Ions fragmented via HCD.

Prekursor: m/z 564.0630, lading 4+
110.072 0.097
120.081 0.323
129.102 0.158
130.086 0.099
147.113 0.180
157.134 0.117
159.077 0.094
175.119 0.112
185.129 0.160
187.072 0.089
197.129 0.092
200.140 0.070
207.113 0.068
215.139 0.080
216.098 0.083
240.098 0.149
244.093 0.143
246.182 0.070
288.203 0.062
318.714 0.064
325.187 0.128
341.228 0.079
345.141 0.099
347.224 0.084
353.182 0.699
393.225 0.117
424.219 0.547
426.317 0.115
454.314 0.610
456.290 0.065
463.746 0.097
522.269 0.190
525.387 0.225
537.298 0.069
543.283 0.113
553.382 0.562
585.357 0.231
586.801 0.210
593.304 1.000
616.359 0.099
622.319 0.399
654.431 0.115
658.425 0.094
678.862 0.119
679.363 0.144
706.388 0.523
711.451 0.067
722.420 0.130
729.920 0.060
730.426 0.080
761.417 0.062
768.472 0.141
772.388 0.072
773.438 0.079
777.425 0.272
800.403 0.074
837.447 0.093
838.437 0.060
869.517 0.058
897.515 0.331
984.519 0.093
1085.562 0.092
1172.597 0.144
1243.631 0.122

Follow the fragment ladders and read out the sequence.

The 4+ precursor ion, m/z 564.0630, has neutral mass 2252.223 Da.

y ions: C-terminus first, starting mass water plus a proton (19.018):
y1 147.113: +128.095 = K
y2 246.182: +99.069 = V
y? 585.357: +339.175 = unidentified residues
y? 722.420: +137.063 = H
y? 837.447: +115.027 = D
y? 984.519: +147.072 = F
y? 1085.562: +101.043 = T
y? 1172.597: +87.035 = S
y? 1243.631: +71.034 = A
From the final y ion to the full peptide (MH+): 1009.60 = unidentified residues

Beginning at a proton (1.007), read the b ions from the N-terminus:
b? 341.228: +340.221 = unidentified residues
b? 454.314: +113.086 = L/I
b? 553.382: +99.068 = V
b? 654.431: +101.049 = T
b? 711.451: +57.020 = G
b? 768.472: +57.021 = G
b? 897.515: +129.043 = E

Between the cleavages of b 897.515 and y 1243.631, by the precursor mass: 113.09 = L/I

Result: [gap 340.221]LVTGGELASTFDH[gap 339.175]VK, incomplete where a mass is shown. I and L are not distinguished.

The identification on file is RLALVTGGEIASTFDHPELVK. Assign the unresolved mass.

RLA weighs 340.222, for the gap of 340.221.
PEL weighs 339.179, for the gap of 339.175.
Calculated mass 2252.216 Da; observed 2252.223 Da.

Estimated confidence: 99%
Annotation: {"454.314": "b(4)", "553.382": "b(5)", "622.319": "y(11)(2+)", "897.515": "b(9)", "120.081": "F immonium", "585.357": "y(5)", "525.387": "a(5)", "586.801": "y(10)(2+)", "147.113": "y(1)", "185.129": "int(LA)", "129.102": "y(1)-18", "1172.597": "y(10)", "679.363": "y(12)(2+) iso1", "244.093": "int(GGE)", "768.472": "b(8)", "722.420": "y(6)", "1243.631": "y(11)", "678.862": "y(12)(2+)", "157.134": "int(LA-28)", "654.431": "b(6)", "426.317": "a(4)", "543.283": "y(9)(2+)", "130.086": "y(1)-17", "345.141": "int(TGGE)", "110.072": "H immonium", "159.077": "int(TG)", "984.519": "y(8)", "837.447": "y(7)", "1085.562": "y(9)", "187.072": "int(GE)", "347.224": "b(7)-18(2+)", "216.098": "int(TGG)", "341.228": "b(3)", "800.403": "y(15)(2+)", "246.182": "y(2)", "711.451": "b(7)", "318.714": "b(6)-18(2+)", "869.517": "a(9)"}